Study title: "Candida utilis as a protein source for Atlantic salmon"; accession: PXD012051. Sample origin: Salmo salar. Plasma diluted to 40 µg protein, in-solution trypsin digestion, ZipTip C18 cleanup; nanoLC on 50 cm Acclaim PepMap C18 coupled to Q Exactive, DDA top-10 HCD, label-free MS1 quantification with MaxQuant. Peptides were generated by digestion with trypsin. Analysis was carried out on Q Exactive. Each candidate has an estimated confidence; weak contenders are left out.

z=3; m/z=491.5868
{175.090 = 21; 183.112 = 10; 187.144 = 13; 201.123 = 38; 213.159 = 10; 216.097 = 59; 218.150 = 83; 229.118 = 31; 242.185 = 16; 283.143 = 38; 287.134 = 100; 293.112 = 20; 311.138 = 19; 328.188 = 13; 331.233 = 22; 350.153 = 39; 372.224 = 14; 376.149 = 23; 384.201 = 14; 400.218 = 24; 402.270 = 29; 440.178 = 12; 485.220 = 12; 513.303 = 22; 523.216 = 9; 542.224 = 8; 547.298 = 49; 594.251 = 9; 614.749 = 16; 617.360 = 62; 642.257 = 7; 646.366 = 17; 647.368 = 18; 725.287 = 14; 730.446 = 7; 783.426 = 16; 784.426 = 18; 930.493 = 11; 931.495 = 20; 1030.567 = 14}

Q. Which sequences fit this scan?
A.
1) MAFYETISQAIKA [99%]

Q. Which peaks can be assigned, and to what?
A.
a2+	175.090
y2-NH3+	201.123
y2+	218.150
SQA internal	287.134
y3+	331.233
b3+	350.153
ISQA internal	400.218
y4+	402.270
FYE internal	440.178
y5-NH3+	513.303
y6+	617.360
b5+	642.257
y7+	730.446

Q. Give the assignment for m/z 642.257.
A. The peak at m/z 642.257 comes from b5+, that is, the first 5 residues (MAFYE), charge 1+.

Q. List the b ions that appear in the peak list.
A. b3 and b5.